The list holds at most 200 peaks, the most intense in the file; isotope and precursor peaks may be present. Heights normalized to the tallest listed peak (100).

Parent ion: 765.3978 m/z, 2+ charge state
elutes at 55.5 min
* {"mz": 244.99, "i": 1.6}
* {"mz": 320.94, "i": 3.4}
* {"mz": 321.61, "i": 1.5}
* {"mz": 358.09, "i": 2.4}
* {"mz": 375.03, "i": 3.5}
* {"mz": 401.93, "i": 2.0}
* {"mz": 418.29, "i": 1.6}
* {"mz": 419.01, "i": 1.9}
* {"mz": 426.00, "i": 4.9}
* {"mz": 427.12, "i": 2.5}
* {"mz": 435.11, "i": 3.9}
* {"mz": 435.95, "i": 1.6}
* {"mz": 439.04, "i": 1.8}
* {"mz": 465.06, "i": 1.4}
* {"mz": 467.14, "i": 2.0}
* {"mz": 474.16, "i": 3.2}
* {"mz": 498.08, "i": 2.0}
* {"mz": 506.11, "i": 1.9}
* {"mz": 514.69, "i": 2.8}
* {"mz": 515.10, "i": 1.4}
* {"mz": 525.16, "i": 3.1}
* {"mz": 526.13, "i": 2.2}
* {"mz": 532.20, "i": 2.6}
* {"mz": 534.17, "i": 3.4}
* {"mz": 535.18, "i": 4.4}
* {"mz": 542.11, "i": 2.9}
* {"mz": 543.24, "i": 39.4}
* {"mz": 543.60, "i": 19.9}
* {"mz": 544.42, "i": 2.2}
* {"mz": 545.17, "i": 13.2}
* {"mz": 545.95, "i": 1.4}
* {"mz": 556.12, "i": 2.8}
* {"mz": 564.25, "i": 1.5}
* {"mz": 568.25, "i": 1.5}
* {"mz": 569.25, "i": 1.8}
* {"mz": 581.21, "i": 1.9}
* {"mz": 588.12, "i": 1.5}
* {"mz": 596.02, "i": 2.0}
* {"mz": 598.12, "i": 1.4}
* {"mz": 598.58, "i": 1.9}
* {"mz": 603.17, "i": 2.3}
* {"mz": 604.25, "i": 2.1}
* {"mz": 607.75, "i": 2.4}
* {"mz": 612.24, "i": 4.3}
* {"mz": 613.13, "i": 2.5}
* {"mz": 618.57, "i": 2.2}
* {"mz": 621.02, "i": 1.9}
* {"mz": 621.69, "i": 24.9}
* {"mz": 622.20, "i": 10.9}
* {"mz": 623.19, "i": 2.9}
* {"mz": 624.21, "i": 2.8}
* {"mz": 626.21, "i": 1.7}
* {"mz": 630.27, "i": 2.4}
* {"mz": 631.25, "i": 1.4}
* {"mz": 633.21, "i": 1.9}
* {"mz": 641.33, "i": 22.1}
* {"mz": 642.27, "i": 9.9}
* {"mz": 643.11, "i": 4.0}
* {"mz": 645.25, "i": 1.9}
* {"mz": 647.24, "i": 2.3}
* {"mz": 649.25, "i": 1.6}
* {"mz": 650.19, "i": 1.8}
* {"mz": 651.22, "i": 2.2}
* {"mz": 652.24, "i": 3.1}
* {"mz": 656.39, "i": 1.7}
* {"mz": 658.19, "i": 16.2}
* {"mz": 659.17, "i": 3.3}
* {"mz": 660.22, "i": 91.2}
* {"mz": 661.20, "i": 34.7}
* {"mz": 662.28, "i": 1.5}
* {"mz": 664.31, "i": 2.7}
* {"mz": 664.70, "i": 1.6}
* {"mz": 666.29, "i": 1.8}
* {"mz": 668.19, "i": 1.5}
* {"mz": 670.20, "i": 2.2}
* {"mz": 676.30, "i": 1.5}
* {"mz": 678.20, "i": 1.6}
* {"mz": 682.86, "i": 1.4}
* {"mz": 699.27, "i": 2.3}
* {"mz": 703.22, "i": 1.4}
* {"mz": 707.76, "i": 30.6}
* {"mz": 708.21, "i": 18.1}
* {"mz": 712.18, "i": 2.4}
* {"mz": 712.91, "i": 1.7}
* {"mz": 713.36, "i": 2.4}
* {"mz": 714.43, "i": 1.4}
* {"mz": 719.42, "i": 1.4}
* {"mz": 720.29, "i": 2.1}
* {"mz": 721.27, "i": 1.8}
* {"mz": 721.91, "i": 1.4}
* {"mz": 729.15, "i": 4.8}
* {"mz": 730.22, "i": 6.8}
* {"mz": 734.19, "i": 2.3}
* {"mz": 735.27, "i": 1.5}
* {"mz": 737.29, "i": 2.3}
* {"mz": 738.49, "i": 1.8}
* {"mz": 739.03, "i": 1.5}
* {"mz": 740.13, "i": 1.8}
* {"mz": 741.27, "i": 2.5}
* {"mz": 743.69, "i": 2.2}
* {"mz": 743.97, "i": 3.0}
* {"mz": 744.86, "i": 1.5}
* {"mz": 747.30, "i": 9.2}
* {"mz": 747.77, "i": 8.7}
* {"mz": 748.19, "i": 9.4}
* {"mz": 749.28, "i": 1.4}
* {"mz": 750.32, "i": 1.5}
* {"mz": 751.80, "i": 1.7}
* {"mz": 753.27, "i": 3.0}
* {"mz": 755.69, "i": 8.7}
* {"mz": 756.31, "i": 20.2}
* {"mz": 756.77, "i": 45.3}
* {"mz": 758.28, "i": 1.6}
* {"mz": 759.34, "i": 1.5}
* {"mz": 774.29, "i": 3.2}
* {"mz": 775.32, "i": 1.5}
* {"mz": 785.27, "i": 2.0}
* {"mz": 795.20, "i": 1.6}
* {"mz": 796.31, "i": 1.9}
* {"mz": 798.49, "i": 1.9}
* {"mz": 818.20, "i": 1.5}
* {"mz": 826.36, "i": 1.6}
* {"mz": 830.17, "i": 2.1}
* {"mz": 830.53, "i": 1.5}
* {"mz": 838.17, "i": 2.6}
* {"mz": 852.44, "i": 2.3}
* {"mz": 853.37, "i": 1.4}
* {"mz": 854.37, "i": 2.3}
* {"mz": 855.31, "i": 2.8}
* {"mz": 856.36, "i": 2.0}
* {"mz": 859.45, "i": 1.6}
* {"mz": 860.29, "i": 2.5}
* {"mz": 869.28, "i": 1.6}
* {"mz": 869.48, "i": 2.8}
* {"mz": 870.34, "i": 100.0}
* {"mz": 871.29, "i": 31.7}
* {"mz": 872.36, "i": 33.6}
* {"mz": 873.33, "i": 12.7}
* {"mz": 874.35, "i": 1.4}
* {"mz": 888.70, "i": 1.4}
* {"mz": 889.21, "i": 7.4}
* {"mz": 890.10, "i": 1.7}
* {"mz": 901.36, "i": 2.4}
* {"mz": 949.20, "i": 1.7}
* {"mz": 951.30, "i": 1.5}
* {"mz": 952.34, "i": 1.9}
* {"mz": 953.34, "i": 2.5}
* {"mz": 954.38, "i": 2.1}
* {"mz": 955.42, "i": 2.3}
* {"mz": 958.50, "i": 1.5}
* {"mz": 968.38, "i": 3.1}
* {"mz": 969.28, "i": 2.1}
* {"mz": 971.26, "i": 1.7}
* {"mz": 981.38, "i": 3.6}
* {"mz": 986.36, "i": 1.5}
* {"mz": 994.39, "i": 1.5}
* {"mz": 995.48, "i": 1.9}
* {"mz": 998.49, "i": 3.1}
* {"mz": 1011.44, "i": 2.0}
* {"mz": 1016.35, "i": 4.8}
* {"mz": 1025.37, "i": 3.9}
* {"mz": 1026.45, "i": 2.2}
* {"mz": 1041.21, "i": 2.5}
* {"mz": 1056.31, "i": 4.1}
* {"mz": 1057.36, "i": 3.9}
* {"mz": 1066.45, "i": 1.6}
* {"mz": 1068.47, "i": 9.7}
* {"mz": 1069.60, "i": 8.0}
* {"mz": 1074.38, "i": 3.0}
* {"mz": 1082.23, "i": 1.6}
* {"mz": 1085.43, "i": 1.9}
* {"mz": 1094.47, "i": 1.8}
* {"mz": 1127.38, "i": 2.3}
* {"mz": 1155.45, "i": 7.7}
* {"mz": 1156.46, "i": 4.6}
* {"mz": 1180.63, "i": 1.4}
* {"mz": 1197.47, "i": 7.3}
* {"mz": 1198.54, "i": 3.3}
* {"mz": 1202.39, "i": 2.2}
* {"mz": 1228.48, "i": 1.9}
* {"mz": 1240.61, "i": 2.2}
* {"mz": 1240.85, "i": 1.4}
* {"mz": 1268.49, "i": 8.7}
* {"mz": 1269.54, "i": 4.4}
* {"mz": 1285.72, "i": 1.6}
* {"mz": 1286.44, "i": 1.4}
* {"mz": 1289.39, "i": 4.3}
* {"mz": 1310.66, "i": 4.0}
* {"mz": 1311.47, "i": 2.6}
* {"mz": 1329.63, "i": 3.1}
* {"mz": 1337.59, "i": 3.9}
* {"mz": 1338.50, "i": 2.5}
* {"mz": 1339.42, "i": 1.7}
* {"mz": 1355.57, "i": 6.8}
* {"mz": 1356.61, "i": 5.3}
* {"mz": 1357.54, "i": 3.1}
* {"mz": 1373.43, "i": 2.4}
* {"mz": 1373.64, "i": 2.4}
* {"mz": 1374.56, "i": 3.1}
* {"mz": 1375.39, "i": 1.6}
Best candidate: AMIEGRPDWVLSR (99%)
Modified residues: none
Explained intensity: 49%
Cleavages seen: 7 of 12
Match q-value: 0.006
Labelled peaks: 375.03 = y3, 660.22 = y5, 872.36 = y7, 543.24 = y9^2, 658.19 = b6, 870.34 = b8, 1056.31 = b9, 1155.45 = b10, 1268.49 = b11, 1355.57 = b12, 358.09 = y3-NH3, 854.37 = y7-H2O, 855.31 = y7-NH3, 1011.44 = y8-NH3, 1068.47 = y9-NH3, 1197.47 = y10-NH3, 641.33 = b6-NH3, 737.29 = b7-H2O, 1337.59 = b12-H2O, 756.77 = prec-H2O^2, 659.17 = b6+i, 661.20 = y5+i, 871.29 = b8+i, 873.33 = y7+i, 1069.60 = y9-NH3+i, 1156.46 = b10+i, 1198.54 = y10-NH3+i, 1269.54 = b11+i, 1356.61 = b12+i

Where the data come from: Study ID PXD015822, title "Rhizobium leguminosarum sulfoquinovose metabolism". The sample comes from Rhizobium cf. leguminosarum. Sample details: material: whole cell lysate; treatment: sulfoquinovose. Proteins were cut into peptides with trypsin. The fragmentation method was CID, and the measurements were made on LTQ Orbitrap Elite. Expect fragment mass errors of up to 0.5 m/z.